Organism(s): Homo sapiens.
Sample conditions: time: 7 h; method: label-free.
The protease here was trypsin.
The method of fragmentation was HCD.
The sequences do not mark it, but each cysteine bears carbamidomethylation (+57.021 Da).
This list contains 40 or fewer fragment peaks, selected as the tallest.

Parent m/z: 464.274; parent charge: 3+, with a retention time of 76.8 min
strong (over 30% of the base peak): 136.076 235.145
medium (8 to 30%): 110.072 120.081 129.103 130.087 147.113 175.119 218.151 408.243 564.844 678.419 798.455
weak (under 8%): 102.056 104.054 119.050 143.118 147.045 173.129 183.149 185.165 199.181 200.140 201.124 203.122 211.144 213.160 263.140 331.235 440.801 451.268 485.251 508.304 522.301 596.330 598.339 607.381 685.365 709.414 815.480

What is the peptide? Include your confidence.
YVLSLHAYIIAK
Probability: 99%
Also possible: -

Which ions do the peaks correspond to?
- 110.072: Imm-H
- 129.103: y1-H2O
- 130.087: y1-NH3
- 136.076: Imm-Y
- 147.113: y1
- 185.165: internal VL-CO
- 200.140: y2-H2O
- 201.124: y2-NH3
- 213.160: internal VL
- 218.151: y2
- 235.145: a2
- 263.140: b2
- 331.235: y3
- 408.243: y7²⁺
- 451.268: internal LSLH
- 485.251: internal LHAY
- 508.304: y9²⁺
- 564.844: y10²⁺
- 607.381: y5
- 678.419: y6
- 798.455: y7-NH3
- 815.480: y7

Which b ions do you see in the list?
b2.